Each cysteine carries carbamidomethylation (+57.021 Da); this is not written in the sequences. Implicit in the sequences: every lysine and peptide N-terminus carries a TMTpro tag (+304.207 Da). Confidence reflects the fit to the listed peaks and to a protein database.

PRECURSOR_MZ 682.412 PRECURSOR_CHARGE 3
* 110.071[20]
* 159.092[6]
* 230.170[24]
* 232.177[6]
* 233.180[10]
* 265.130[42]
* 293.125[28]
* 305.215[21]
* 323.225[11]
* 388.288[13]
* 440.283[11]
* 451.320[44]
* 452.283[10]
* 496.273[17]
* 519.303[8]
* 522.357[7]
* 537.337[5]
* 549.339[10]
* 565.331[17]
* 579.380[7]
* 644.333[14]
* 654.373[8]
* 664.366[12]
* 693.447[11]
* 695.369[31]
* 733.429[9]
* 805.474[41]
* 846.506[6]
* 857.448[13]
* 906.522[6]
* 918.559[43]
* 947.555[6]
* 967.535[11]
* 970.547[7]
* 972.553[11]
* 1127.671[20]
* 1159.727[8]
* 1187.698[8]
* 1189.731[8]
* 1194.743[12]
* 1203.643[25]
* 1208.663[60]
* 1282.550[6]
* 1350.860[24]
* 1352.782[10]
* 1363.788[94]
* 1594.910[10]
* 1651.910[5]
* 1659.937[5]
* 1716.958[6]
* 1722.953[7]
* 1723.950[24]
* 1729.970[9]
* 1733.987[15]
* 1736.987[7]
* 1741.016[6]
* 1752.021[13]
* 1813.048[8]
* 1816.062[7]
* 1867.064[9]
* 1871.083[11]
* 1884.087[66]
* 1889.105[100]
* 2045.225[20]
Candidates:
* FQDKPQLEK (99%)
Share of listed intensity explained: 21% | Bond coverage: 5 of 8 | Neutral mass: 2044.214 Da | Residues whose order the peaks leave open: Q2-D3, P5-Q6, L7-E8
What each peak is:
tag ion 305.215
y_1 451.320
b_1 452.283
y_3 693.447
b_3 695.369
y_5 918.559
b_4 1127.671
y_6 1350.860
b_6 1352.782
b_8 1594.910
parent 2045.225

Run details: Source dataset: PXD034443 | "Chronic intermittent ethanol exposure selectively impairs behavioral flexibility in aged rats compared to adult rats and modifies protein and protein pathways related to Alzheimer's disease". The sample analysed here came from Rattus norvegicus. Conditions of this sample: material: hippocampus; time: young adult (8 weeks old at start); tmt mix: ethanol gavage and water gavage rats; fraction: 10. Protease used: trypsin. Note that the instrument was Q Exactive HF.